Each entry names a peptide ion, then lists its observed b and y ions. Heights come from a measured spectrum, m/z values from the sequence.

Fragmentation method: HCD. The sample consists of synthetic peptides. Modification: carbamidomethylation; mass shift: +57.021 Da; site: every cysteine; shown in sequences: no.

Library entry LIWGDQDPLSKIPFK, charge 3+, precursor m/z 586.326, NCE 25
add_peak(227.18, 140) [b2];
add_peak(391.23, 80) [y3];
add_peak(465.29, 90) [y8++];
add_peak(586.84, 60) [y10++];
add_peak(644.35, 40) [y11++];
add_peak(672.86, 230) [y12++];
add_peak(719.45, 20) [y6];
add_peak(765.90, 999) [y13++];
add_peak(822.44, 50) [y14++];
add_peak(929.58, 50) [y8]

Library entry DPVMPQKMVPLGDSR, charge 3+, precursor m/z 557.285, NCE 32
add_peak(175.12, 20) [y1];
add_peak(213.09, 100) [b2];
add_peak(262.15, 360) [y2];
add_peak(312.16, 270) [b3];
add_peak(322.67, 220) [y6++];
add_peak(398.70, 40) [b7++];
add_peak(434.20, 150) [y4];
add_peak(443.20, 100) [b4];
add_peak(464.22, 40) [b8++];
add_peak(501.77, 20) [y9++];
add_peak(547.28, 140) [y5];
add_peak(614.33, 190) [y11++];
add_peak(644.34, 999) [y6];
add_peak(668.31, 60) [b6];
add_peak(679.85, 80) [y12++];
add_peak(729.38, 20) [y13++];
add_peak(743.40, 90) [y7];
add_peak(796.40, 70) [b7];
add_peak(874.45, 120) [y8];
add_peak(927.44, 150) [b8];
add_peak(1002.54, 90) [y9];
add_peak(1026.51, 60) [b9];
add_peak(1130.60, 10) [y10];
add_peak(1227.65, 10) [y11]

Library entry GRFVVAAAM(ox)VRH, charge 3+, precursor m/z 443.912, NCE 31
add_peak(156.08, 999) [y1];
add_peak(279.64, 60) [y4++];
add_peak(280.17, 40) [b5++];
add_peak(312.18, 90) [y2];
add_peak(315.16, 170) [y5++];
add_peak(315.69, 50) [b6++];
add_peak(350.68, 130) [y6++];
add_peak(351.21, 50) [b7++];
add_peak(361.20, 70) [b3];
add_peak(386.20, 60) [y7++];
add_peak(411.25, 260) [y3];
add_peak(460.27, 500) [b4];
add_peak(558.28, 250) [y4];
add_peak(559.34, 400) [b5];
add_peak(587.83, 150) [b11++];
add_peak(629.32, 310) [y5];
add_peak(630.37, 500) [b6];
add_peak(700.36, 240) [y6];
add_peak(701.41, 320) [b7];
add_peak(771.39, 120) [y7];
add_peak(772.45, 110) [b8]

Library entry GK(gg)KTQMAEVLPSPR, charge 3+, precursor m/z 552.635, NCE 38
add_peak(175.12, 90) [y1];
add_peak(228.63, 100) [y4++];
add_peak(272.17, 80) [y2];
add_peak(285.17, 20) [y5++];
add_peak(300.17, 50) [b2];
add_peak(359.20, 80) [y3];
add_peak(394.71, 20) [b6++];
add_peak(456.26, 999) [y4];
add_peak(494.75, 20) [b8++];
add_peak(569.34, 330) [y5];
add_peak(657.37, 50) [b5];
add_peak(668.41, 210) [y6];
add_peak(788.41, 70) [b6];
add_peak(797.45, 200) [y7];
add_peak(859.45, 70) [b7];
add_peak(868.49, 110) [y8];
add_peak(988.49, 90) [b8];
add_peak(999.53, 20) [y9]

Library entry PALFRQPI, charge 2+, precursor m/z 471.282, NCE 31
add_peak(132.10, 120) [y1];
add_peak(169.10, 619) [b2];
add_peak(229.15, 290) [y2];
add_peak(282.18, 80) [b3];
add_peak(357.21, 110) [y3];
add_peak(513.31, 60) [y4];
add_peak(585.35, 110) [b5];
add_peak(660.38, 639) [y5];
add_peak(713.41, 130) [b6];
add_peak(773.47, 849) [y6];
add_peak(844.50, 999) [y7]

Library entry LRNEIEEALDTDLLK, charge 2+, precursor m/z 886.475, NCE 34
add_peak(147.11, 400) [y1];
add_peak(260.20, 360) [y2];
add_peak(270.19, 40) [b2];
add_peak(373.28, 170) [y3];
add_peak(384.24, 10) [b3];
add_peak(442.73, 60) [b7++];
add_peak(478.25, 160) [b8++];
add_peak(488.31, 60) [y4];
add_peak(513.28, 120) [b4];
add_peak(534.79, 50) [b9++];
add_peak(589.36, 180) [y5];
add_peak(592.30, 90) [b10++];
add_peak(626.36, 150) [b5];
add_peak(642.83, 60) [b11++];
add_peak(700.34, 70) [b12++];
add_peak(704.38, 50) [y6];
add_peak(755.40, 200) [b6];
add_peak(817.47, 30) [y7];
add_peak(884.45, 290) [b7];
add_peak(888.50, 30) [y8];
add_peak(955.48, 460) [b8];
add_peak(1017.55, 30) [y9];
add_peak(1068.57, 200) [b9];
add_peak(1146.59, 40) [y10];
add_peak(1183.60, 470) [b10];
add_peak(1259.67, 20) [y11];
add_peak(1284.64, 30) [b11];
add_peak(1388.72, 10) [y12];
add_peak(1399.67, 999) [b12];
add_peak(1502.76, 10) [y13];
add_peak(1512.75, 210) [b13];
add_peak(1625.84, 120) [b14]

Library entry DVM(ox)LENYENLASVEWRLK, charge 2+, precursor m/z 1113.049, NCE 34
add_peak(147.11, 20) [y1];
add_peak(215.10, 220) [b2];
add_peak(362.14, 999) [b3];
add_peak(416.30, 150) [y3];
add_peak(475.22, 140) [b4];
add_peak(602.38, 370) [y4];
add_peak(604.26, 120) [b5];
add_peak(718.31, 60) [b6];
add_peak(731.42, 310) [y5];
add_peak(811.42, 50) [y13++];
add_peak(830.49, 160) [y6];
add_peak(875.94, 40) [y14++];
add_peak(881.37, 110) [b7];
add_peak(917.52, 450) [y7];
add_peak(988.56, 470) [y8];
add_peak(1006.00, 50) [y16++];
add_peak(1101.64, 170) [y9];
add_peak(1215.68, 310) [y10];
add_peak(1344.73, 430) [y11];
add_peak(1507.79, 280) [y12];
add_peak(1621.83, 400) [y13];
add_peak(1750.88, 160) [y14];
add_peak(1863.96, 110) [y15]

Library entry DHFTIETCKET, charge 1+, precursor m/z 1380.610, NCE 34
add_peak(253.09, 879) [b2];
add_peak(377.20, 120) [y3];
add_peak(400.16, 899) [b3];
add_peak(501.21, 999) [b4];
add_peak(537.23, 110) [y4];
add_peak(614.29, 300) [b5];
add_peak(638.28, 140) [y5];
add_peak(743.34, 619) [b6];
add_peak(767.32, 180) [y6];
add_peak(844.38, 250) [b7];
add_peak(880.41, 100) [y7];
add_peak(981.46, 130) [y8];
add_peak(1004.41, 80) [b8];
add_peak(1128.52, 100) [y9];
add_peak(1132.51, 150) [b9];
add_peak(1261.55, 120) [b10];
add_peak(1265.58, 110) [y10]

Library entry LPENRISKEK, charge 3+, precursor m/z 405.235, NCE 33
add_peak(147.11, 220) [y1];
add_peak(211.14, 20) [b2];
add_peak(246.14, 30) [y4++];
add_peak(276.16, 260) [y2];
add_peak(302.69, 20) [y5++];
add_peak(362.21, 20) [b6++];
add_peak(404.25, 170) [y3];
add_peak(491.28, 919) [y4];
add_peak(534.30, 40) [b9++];
add_peak(604.37, 190) [y5];
add_peak(610.33, 999) [b5];
add_peak(723.41, 30) [b6];
add_peak(810.45, 40) [b7]

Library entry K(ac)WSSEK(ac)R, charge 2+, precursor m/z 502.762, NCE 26
add_peak(175.12, 60) [y1];
add_peak(345.22, 90) [y2];
add_peak(357.19, 190) [b2];
add_peak(417.71, 160) [y6++];
add_peak(444.22, 50) [b3];
add_peak(561.30, 220) [y4];
add_peak(648.33, 679) [y5];
add_peak(660.30, 20) [b5];
add_peak(834.41, 999) [y6]

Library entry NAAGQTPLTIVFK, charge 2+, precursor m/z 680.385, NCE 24
add_peak(147.11, 50) [y1];
add_peak(186.09, 839) [b2];
add_peak(257.12, 619) [b3];
add_peak(294.18, 150) [y2];
add_peak(314.15, 170) [b4];
add_peak(393.25, 160) [y3];
add_peak(409.26, 20) [y7++];
add_peak(442.20, 170) [b5];
add_peak(459.79, 10) [y8++];
add_peak(506.33, 60) [y4];
add_peak(523.82, 30) [y9++];
add_peak(543.25, 220) [b6];
add_peak(552.33, 10) [y10++];
add_peak(587.85, 140) [y11++];
add_peak(607.38, 60) [y5];
add_peak(623.36, 50) [y12++];
add_peak(720.47, 20) [y6];
add_peak(817.52, 919) [y7];
add_peak(854.44, 10) [b9];
add_peak(918.57, 659) [y8];
add_peak(967.52, 30) [b10];
add_peak(1046.62, 190) [y9];
add_peak(1066.59, 30) [b11];
add_peak(1103.65, 999) [y10];
add_peak(1174.68, 539) [y11];
add_peak(1213.66, 10) [b12]

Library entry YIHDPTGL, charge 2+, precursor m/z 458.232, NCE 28
add_peak(132.10, 999) [y1];
add_peak(189.12, 869) [y2];
add_peak(277.15, 60) [b2];
add_peak(387.22, 100) [y4];
add_peak(414.21, 260) [b3];
add_peak(529.24, 739) [b4];
add_peak(639.31, 50) [y6];
add_peak(727.34, 410) [b6];
add_peak(752.39, 60) [y7];
add_peak(784.36, 529) [b7]